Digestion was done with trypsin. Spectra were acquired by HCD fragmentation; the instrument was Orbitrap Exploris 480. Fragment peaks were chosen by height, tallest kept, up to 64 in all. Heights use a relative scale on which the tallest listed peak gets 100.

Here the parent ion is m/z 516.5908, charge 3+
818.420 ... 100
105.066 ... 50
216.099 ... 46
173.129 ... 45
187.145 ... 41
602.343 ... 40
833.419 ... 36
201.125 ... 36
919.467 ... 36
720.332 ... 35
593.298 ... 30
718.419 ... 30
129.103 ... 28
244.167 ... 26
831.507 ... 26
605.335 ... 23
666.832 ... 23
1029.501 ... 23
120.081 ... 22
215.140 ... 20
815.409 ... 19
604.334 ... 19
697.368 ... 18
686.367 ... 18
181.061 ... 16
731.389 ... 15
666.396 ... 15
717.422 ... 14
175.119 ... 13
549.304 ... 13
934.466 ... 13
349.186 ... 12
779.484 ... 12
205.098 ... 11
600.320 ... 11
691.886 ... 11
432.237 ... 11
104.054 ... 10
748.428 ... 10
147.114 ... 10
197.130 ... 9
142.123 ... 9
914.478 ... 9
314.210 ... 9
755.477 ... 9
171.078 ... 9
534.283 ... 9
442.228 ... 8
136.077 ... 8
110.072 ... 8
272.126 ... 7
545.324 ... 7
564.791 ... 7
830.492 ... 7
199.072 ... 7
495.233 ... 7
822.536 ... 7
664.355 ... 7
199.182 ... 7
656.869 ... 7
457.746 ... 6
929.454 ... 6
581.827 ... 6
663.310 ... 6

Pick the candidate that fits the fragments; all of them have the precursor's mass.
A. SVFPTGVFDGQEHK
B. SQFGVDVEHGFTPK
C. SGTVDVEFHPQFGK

Answer: B
Matches among the b and y ions: 1 for A, 12 for B and 1 for C.

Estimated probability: 99%
Peak assignments: 110.07 (Imm-H) | 120.08 (Imm-F) | 129.10 (y_1-18) | 147.11 (y_1) | 199.07 (b_2-17) | 216.10 (b_2) | 244.17 (y_2) | 272.13 (internal GVD) | 457.75 (y_8^2) | 549.30 (y_5) | 564.79 (y_10^2) | 593.30 (y_11^2) | 666.83 (y_12^2) | 686.37 (y_6) | 815.41 (y_7) | 914.48 (y_8) | 1029.50 (y_9)